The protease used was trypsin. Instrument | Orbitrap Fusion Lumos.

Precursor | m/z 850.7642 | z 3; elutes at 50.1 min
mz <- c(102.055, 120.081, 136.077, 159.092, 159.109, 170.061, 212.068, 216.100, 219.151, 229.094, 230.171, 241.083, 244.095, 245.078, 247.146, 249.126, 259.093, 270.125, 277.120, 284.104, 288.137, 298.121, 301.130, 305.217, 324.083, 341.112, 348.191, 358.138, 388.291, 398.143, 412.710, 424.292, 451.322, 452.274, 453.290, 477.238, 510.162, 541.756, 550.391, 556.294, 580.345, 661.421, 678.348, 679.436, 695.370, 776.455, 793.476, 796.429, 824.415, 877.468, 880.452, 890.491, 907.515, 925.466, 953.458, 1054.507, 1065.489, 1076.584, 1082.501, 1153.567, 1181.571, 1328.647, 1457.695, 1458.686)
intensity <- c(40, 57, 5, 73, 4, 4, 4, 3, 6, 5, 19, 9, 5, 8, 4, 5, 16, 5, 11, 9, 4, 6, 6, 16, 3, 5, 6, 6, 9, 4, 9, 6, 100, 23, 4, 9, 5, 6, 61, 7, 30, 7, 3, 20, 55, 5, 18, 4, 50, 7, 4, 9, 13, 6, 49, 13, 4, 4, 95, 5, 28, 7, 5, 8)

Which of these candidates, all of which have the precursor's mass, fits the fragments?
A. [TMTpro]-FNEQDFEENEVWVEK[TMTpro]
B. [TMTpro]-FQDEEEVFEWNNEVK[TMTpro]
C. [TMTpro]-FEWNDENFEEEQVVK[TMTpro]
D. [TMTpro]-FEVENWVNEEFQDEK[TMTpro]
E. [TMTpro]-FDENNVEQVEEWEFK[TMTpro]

Pick B, [TMTpro]-FQDEEEVFEWNNEVK[TMTpro]. Matches (b and y ions) = 4 for A, 13 for B, 3 for C, 2 for D and 2 for E.

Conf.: 99%
Annotation:
- 451.32: y1
- 550.39: y2
- 679.44: y3
- 793.48: y4
- 907.52: y5
- 580.35: b2
- 695.37: b3
- 824.42: b4
- 953.46: b5
- 1082.50: b6
- 1181.57: b7
- 1328.65: b8
- 1457.70: b9
- 661.42: y3-H2O
- 776.46: y4-NH3
- 890.49: y5-NH3
- 1076.58: y6-NH3
- 678.35: b3-NH3
- 424.29: a1
- 925.47: a5
- 1054.51: a6
- 216.10: internal QD-CO
- 219.15: internal VF-CO
- 229.09: internal NN
- 241.08: internal EE-H2O
- 244.10: internal QD
- 245.08: internal DE
- 247.15: internal VF
- 249.13: internal FE-CO
- 259.09: internal EE
- 277.12: internal FE
- 301.13: internal WN
- 358.14: internal NNE
- 102.06: E immonium
- 120.08: F immonium
- 159.09: W immonium
- 305.22: tag ion